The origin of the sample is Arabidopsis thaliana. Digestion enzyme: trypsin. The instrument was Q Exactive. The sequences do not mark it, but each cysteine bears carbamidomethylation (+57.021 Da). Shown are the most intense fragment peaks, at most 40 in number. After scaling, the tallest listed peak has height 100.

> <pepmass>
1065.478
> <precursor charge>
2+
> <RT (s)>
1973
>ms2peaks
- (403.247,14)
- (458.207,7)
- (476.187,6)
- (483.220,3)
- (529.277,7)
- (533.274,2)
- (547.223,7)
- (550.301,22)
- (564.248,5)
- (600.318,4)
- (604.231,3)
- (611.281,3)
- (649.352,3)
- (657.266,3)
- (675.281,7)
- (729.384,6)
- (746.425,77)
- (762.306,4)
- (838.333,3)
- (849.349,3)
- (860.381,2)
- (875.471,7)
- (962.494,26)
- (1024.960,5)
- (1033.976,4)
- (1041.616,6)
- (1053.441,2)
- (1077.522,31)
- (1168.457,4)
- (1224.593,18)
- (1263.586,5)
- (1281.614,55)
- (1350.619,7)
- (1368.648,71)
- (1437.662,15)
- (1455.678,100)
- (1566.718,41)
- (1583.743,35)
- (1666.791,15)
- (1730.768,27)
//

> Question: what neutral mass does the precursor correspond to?
The calculation (m/z − 1.00728) × 2 returns 2128.941 Da.

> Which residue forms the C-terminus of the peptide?
K = lysine.

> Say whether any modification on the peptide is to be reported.
Yes: oxidation on M5.

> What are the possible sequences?
AQEAM[Oxidation]QSSGFDSEPVFNAAK (prob. 99%)

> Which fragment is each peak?
550.301 y5
746.425 y7
875.471 y8
962.494 y9
1077.522 y10
1224.593 y11
1281.614 y12
1368.648 y13
1455.678 y14
1583.743 y15
1730.768 y16
547.223 b5
675.281 b6
762.306 b7
849.349 b8
1053.441 b10
1168.457 b11
533.274 y5-NH3
729.384 y7-NH3
1263.586 y12-H2O
1350.619 y13-H2O
1437.662 y14-H2O
1566.718 y15-NH3
483.220 b5-CH4SO
611.281 b6-CH4SO
657.266 b6-H2O
529.277 internal PVFNA
600.318 internal PVFNAA

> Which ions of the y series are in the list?
y5, y7, y8, y9, y10, y11, y12, y13, y14, y15 and y16.

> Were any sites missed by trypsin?
It has none.